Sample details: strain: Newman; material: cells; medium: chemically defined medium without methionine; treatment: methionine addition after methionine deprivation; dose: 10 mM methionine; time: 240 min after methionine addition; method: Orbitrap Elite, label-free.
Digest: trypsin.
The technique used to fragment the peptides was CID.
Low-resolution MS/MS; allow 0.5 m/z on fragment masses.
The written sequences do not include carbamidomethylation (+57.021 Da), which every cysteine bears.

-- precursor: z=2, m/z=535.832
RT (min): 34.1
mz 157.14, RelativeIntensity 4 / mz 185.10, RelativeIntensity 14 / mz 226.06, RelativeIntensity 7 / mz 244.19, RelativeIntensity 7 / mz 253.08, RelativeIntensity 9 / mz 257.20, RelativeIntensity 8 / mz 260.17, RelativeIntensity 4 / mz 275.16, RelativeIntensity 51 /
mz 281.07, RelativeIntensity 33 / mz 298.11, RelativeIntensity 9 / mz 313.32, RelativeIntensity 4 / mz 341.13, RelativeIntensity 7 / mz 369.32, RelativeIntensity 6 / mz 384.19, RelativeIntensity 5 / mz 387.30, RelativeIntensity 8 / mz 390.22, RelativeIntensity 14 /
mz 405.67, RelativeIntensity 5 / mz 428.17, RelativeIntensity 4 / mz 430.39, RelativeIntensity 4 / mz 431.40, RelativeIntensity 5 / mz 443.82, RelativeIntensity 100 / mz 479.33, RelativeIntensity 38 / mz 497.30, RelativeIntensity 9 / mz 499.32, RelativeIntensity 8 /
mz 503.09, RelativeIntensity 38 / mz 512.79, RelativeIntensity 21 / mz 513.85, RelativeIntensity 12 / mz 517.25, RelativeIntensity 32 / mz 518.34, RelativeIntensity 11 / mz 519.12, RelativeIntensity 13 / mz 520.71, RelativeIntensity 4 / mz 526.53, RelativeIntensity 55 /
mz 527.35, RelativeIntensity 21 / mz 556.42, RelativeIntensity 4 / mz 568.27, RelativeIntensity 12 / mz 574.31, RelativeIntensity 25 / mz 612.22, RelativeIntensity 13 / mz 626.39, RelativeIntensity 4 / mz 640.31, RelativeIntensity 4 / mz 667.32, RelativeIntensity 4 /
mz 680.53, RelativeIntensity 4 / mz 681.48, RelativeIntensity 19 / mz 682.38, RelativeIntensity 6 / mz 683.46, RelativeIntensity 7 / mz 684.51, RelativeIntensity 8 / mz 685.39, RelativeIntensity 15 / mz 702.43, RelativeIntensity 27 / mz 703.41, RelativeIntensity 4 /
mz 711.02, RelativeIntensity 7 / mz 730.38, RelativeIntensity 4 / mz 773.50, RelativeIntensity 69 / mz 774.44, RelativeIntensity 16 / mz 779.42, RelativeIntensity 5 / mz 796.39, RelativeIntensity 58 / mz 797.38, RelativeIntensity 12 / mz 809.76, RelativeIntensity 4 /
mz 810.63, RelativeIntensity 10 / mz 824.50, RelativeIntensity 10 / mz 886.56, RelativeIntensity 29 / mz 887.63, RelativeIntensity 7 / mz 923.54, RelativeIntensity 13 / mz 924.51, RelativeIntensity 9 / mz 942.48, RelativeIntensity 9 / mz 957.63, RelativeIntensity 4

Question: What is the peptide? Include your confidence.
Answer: LAIAQAIDKK
ID confidence: 0.99

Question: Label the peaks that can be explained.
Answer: y8++ 443.82, y7 773.50, b8 796.39, precursor-H2O++ 526.53, y2 275.16, y9++ 479.33, y8 886.56, y6 702.43, y5 574.31, b7 681.48, y7 M+1 774.44, y6-NH3 685.39, b2 185.10, y3 390.22, b6 568.27, b8 M+1 797.38, b5 497.30, b3 298.11, y2-H2O 257.20, y7++ 387.30, y6-H2O 684.51, y8 M+1 887.63, b4 369.32, b7 M+1 682.38, b8-NH3 779.42, y9 957.63, y5-H2O 556.42, a2 157.14, y6 M+1 703.41

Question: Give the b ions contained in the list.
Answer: b2, b3, b4, b5, b6, b7 and b8.